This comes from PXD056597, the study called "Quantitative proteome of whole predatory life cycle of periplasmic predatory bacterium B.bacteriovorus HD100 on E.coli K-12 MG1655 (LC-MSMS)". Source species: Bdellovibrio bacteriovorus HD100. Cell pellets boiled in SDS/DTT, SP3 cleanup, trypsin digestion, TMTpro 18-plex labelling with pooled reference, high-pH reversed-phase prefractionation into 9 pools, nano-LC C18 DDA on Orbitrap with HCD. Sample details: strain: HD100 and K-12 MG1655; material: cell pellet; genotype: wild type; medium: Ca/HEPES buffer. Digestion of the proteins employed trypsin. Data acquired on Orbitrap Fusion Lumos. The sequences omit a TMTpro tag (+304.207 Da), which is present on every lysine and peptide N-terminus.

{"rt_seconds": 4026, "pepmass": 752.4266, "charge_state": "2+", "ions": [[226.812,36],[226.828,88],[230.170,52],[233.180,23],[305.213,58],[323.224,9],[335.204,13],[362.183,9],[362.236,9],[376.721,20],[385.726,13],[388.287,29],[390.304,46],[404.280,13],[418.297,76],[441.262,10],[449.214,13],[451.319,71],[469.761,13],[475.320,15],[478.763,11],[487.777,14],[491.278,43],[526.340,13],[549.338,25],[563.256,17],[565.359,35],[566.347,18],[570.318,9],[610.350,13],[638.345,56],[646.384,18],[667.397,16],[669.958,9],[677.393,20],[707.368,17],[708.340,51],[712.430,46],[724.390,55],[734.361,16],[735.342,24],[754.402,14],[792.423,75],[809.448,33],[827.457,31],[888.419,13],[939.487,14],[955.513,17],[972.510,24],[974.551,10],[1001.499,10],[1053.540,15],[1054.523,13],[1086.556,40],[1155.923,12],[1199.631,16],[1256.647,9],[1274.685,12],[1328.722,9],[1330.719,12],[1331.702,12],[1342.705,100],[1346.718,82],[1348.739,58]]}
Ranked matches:
1) IMQDFNK (0.99)
Precursor mass error: -1.7 ppm
Matched intensity: 34%
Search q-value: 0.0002
Protein match: O-methyltransferase (Bd0381, Q6MQS9)
Organism: Bdellovibrio bacteriovorus
Observed mass: 1502.839 Da
Explained peaks: 418.297 is b(1)+; 792.423 is b(4)+; 451.319 is y(1)+; 305.213 is cleaved tag; 390.304 is a(1)+; 712.430 is y(3)+; 1086.556 is y(6)+; 565.359 is y(2)+; 809.448 is y(4)-H2O+; 827.457 is y(4)+; 549.338 is b(2)+; 677.393 is b(3)+; 955.513 is y(5)+; 1053.540 is b(6)+; 939.487 is b(5)+